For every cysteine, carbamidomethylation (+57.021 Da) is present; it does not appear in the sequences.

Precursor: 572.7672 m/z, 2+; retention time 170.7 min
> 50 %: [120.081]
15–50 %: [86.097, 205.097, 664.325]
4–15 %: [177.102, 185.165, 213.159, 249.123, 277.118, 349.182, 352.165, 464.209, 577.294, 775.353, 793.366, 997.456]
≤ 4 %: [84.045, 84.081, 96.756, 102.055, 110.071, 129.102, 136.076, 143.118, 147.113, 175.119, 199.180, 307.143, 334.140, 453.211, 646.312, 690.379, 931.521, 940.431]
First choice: FGFESLN[Deamidated]SSR
Reliability: secure, 99%
Runners-up: none in contention
Mods: deamidation on N7; Elemental formula: C50H73N13O18; Mass error: +0.2 ppm; Explained intensity: 87%; Bond coverage: 8 of 9; Protein match: Uncharacterized protein (TRIADDRAFT_60571, B3S8K5); Location: 542-551; Order taken from the database: none
Ion assignments:
ion	m/z
y1 +R	175.119
y3 +SS	349.182
y4 +N[Deamidated]	464.209
y5 +L	577.294
y6 +S	664.325
y7 +E	793.366
y8 +F	940.431
y9 +G	997.456
b2 +FG	205.097
b3 +F	352.165
y6-H2O	646.312
y7-H2O	775.353
a2	177.102
int(FE-CO)	249.123
int(FE)	277.118
int(GFE)	334.140
imm. E-H2O	84.045
imm. L/I	86.097
imm. E	102.055
imm. F	120.081

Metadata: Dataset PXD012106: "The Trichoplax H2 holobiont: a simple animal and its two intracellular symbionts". Sample origin: Trichoplax sp. H2. FASP digestion of pooled Trichoplax (10 or 30 animals), 0.8-3 ug peptide, nanoLC 75 cm C18 column with 460 min gradient, Q Exactive Plus. Sample details: material: whole animals. Digestion enzyme: trypsin. Ions fragmented via HCD.